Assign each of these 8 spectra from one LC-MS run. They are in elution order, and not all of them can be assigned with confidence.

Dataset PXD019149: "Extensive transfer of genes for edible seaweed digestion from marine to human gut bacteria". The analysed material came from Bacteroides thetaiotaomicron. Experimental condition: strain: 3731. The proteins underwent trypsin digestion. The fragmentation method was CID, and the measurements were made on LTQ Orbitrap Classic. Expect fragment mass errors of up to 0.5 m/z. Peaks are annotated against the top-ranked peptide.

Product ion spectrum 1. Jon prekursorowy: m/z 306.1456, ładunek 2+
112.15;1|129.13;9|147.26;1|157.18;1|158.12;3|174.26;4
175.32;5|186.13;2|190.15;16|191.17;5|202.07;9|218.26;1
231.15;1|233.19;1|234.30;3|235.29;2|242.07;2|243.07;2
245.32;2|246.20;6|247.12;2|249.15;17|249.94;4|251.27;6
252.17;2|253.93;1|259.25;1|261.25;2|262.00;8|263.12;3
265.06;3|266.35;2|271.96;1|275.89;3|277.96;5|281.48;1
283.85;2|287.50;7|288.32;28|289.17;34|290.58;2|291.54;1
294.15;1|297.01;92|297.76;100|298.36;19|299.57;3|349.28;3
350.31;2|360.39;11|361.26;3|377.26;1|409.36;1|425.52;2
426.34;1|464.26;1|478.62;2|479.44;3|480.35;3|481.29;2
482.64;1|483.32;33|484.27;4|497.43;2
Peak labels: no assignments
Putative peptide: unassigned

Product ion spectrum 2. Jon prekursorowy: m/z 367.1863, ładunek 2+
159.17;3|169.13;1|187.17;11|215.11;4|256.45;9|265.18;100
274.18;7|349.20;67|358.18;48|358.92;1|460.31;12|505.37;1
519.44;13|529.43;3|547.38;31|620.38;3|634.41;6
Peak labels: 159.17 [a2], 169.13 [b2-H2O], 187.17 [b2], 265.18 [y5-H2O²⁺], 274.18 [b3], 358.18 [precursor-H2O²⁺], 460.31 [y4], 529.43 [y5-H2O], 547.38 [y5], 634.41 [y6]
Putative peptide: VSSPGMR 80% / other 20%

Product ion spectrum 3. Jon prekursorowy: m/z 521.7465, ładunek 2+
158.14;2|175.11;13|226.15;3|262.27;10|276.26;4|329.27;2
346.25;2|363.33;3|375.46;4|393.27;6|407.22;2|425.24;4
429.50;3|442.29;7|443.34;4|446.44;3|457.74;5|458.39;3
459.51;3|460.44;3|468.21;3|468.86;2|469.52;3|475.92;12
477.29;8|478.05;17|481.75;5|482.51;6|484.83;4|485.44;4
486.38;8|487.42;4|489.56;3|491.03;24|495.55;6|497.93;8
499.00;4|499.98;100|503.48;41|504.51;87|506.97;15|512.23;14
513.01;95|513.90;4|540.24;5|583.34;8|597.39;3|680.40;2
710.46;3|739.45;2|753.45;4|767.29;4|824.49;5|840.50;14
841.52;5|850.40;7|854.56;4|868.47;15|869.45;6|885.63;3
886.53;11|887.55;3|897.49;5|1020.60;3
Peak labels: no assignments
Putative peptide: unassigned

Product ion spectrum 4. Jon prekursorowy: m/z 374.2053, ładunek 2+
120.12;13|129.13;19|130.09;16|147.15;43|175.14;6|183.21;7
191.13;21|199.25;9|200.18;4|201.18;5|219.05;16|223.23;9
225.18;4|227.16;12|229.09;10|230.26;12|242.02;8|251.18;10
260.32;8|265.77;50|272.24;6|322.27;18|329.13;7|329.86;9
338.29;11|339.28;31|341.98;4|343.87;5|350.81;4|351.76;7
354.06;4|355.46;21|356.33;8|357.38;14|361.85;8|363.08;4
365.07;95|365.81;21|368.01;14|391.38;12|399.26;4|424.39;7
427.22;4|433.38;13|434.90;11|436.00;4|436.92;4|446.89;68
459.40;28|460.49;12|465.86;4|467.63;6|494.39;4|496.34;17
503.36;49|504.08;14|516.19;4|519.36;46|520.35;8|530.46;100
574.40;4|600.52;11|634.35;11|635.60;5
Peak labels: no assignments
Putative peptide: no confident match

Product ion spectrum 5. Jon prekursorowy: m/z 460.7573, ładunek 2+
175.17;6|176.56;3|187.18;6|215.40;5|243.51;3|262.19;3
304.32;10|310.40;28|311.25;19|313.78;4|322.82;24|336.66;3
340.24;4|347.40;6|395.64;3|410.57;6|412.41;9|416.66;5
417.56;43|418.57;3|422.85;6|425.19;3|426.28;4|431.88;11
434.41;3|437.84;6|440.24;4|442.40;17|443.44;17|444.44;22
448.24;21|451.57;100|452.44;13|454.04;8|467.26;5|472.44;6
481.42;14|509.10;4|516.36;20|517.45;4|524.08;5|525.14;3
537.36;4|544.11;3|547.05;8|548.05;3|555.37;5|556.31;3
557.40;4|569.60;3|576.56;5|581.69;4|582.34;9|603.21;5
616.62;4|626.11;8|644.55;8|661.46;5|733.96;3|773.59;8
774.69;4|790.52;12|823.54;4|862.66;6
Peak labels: no assignments
Putative peptide: unidentified

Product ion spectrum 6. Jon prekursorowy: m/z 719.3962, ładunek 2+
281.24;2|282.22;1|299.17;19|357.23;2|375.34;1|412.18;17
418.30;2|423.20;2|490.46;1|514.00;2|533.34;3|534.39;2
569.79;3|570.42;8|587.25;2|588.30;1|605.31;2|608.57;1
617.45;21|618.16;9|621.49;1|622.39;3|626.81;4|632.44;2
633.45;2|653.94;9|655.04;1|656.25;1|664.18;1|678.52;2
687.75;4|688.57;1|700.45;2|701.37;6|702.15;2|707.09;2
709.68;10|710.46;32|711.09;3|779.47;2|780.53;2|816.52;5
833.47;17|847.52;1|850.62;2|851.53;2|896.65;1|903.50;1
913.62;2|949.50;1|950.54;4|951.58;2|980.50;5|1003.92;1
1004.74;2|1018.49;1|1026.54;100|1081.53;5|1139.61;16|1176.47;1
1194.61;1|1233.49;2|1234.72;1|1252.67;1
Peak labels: 299.17 [b3], 412.18 [b4], 514.00 [y9²⁺], 570.42 [y10²⁺], 605.31 [b6-NH3], 622.39 [b6], 626.81 [y11²⁺], 710.46 [precursor-H2O²⁺], 816.52 [y7], 847.52 [b8], 1026.54 [y9], 1139.61 [y10]
Putative peptide: NALLPLPQSEIDK 80% / other 20%

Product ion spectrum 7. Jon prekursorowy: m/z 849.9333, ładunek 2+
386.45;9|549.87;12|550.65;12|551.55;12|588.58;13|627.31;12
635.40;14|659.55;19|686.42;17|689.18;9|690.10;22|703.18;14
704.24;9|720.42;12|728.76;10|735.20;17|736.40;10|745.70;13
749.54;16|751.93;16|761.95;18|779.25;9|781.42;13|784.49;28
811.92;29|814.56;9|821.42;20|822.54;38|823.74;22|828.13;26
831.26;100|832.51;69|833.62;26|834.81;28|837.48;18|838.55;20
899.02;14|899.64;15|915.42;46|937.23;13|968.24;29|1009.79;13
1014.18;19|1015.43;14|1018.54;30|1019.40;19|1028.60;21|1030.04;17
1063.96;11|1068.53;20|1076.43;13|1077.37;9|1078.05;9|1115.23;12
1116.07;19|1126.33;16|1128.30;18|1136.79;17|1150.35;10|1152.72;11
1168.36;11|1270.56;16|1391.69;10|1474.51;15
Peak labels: no assignments
Putative peptide: unassigned

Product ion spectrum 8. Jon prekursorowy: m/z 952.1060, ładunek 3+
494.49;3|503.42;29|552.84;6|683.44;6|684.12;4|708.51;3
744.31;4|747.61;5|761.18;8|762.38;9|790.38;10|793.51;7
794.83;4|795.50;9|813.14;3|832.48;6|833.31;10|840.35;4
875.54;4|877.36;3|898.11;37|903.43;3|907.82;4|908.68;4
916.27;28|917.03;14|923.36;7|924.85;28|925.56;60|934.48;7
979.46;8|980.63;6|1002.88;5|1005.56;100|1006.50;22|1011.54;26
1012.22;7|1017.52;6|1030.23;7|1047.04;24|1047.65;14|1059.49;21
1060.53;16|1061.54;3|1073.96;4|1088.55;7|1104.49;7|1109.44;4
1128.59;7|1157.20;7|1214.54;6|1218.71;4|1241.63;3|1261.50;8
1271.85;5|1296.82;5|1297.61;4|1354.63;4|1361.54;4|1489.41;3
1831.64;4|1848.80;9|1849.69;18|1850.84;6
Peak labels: 916.27 [y9-H2O], 923.36 [b9], 934.48 [y9], 1218.71 [b12]
Putative peptide: WALGSSSSFAHSAASSDPSSQASPFAASR 40% / other 60%